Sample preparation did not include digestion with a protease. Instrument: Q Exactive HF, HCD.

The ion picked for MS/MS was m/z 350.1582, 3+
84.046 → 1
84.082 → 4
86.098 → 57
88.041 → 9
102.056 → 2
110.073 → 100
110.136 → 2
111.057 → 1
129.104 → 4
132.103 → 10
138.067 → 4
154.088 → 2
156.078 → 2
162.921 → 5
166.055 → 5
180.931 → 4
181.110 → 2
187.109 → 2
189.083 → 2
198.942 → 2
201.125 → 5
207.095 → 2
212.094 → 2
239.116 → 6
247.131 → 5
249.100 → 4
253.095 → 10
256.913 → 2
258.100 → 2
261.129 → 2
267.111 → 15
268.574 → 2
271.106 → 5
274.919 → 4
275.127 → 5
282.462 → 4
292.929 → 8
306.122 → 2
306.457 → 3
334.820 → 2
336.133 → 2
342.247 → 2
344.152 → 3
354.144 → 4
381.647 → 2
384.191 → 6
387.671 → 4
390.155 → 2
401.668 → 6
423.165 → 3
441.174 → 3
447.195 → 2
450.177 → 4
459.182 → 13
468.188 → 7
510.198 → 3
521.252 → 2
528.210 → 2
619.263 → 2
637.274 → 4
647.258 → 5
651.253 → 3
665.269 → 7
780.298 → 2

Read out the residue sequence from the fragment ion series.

The precursor is at m/z 350.1582, its charge is 3+, and its neutral mass is 1047.453 Da.

We read the y series from the C-terminus, starting from water plus a proton (19.018):
y1 132.103: +113.085 = L/I
y2 247.131: +115.028 = D
y3 384.191: +137.060 = H
y4 521.252: +137.061 = H
Delta (MH+ - last y): 527.21 = a gap that this step does not resolve

Stepping through the b ions from the N-terminus, beginning from a proton (1.007):
b2 267.111: +266.104 = tentatively E + H, order unknown
b3 354.144: +87.033 = S
b4 441.174: +87.030 = S
b5 528.210: +87.036 = S
b6 665.269: +137.059 = H
Delta mass, final b ion to full peptide (MH+ minus water): 365.18 = a gap that this step does not resolve

Partial sequence: <gap 266.104>SSSHHDL. Read L as L or I.

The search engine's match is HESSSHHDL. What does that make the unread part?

266.104: HE, 266.102 by calculation
Peptide mass: 1047.437 Da (calculated).

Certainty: confident
Ion assignments:
* 110.07 = imm. H
* 86.10 = imm. L/I
* 267.11 = b2+
* 459.18 = b8++
* 132.10 = y1+
* 253.10 = int. HD
* 88.04 = imm. D
* 665.27 = b6+
* 384.19 = y3+
* 239.12 = a2+
* 401.67 = b7++
* 647.26 = b6-H2O+
* 247.13 = y2+
* 275.13 = int. HH
* 354.14 = b3+
* 637.27 = a6+
* 249.10 = b2-H2O+
* 450.18 = b8-H2O++
* 423.17 = b4-H2O+
* 344.15 = precursor-H2O+++
* 441.17 = b4+
* 510.20 = b5-H2O+
* 102.06 = imm. E
* 521.25 = y4+
* 336.13 = b3-H2O+
* 528.21 = b5+
* 390.16 = int. HHD
* 447.20 = y8-H2O++
* 261.13 = y4++
* 84.05 = imm. E-H2O